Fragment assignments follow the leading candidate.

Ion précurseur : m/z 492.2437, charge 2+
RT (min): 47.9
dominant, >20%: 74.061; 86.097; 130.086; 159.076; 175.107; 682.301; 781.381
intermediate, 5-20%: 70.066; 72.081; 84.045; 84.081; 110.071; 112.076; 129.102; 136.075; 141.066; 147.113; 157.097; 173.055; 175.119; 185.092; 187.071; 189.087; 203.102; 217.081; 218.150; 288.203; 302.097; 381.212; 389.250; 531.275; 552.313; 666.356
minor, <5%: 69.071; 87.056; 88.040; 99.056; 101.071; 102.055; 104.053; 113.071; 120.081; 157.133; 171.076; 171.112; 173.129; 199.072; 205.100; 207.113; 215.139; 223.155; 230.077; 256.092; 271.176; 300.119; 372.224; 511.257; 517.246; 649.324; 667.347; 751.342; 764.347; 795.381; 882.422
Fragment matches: 86.097 is imm(L/I), 74.061 is a1, 175.107 is a2, 781.381 is y6, 666.356 is y5, 389.250 is y3, 175.119 is y1, 203.102 is b2, 136.075 is imm(Y), 552.313 is y4, 185.092 is b2-H2O, 288.203 is y2, 217.081 is int. TD, 189.087 is int. TD-CO, 882.422 is y7, 649.324 is y5-NH3, 88.040 is imm(D), 230.077 is int. DN, 300.119 is b3-H2O, 372.224 is y3-NH3, 87.056 is imm(N), 271.176 is y2-NH3, 215.139 is int. TL, 199.072 is int. TD-H2O
ID: TTDNYTLR [very strong]
Modifications: none
Molecular formula: C41H66N12O16
Explained intensity: 52%
Cleavages seen: 7 of 7

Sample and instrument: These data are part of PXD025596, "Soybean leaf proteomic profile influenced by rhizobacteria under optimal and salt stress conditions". The sample derives from Glycine max. Conditions of this sample: material: leaf; setting: growth chamber, vermiculite; time: 28 days after planting. Protein cleavage by trypsin. What were the spectra measured on? Q Exactive HF.